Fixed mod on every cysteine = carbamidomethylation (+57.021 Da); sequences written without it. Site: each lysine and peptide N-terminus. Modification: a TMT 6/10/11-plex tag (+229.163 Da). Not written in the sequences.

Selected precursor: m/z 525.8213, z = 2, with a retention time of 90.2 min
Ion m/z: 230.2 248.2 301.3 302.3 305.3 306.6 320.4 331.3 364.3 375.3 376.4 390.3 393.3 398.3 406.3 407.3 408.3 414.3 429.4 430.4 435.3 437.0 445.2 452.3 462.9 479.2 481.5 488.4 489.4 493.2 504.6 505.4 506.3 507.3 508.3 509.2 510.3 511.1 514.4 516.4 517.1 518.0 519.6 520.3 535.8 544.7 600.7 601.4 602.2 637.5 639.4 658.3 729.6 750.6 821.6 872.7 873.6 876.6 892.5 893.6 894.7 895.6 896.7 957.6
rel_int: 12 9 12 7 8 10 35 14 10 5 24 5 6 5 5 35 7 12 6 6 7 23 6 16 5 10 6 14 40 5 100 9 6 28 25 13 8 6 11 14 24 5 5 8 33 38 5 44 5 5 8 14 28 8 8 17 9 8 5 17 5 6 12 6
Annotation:
y(3) +AFR 393.3
y(5) +LM 637.5
y(6) +I 750.6
b(1) +A 301.3
b(2) +I 414.3
b(4) +LM 658.3
b(5) +A 729.6
b(6) +F 876.6
y(2)-NH3 305.3
y(3)-H2O 375.3
y(4)-NH3 507.3
prec-H2O++ 517.1
Sequence: AILMAFR (fairly high)
Chemical formula: C46[13C]4H84N11[15N]O10S | Precursor error: +2.1 ppm | From protein: Periodic tryptophan protein 2 homolog (Pwp2, Q8BU03) | Location: 762-768 | Protein's organism: Mus musculus | Stretches of unproven order: L3-M4

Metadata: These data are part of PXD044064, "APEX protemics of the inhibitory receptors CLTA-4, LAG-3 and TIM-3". The sample was taken from Mus musculus. Recorded for this sample: strain: CL4 TCR transgenic BALB/c; material: CD8+ cytotoxic T cells; medium: IL-2 medium; extract: streptavidin pull-down of APEX2 biotinylated proteins. Protein cleavage by trypsin. Fragmentation: CID; instrument: Orbitrap Fusion. Expect fragment mass errors of up to 0.5 m/z.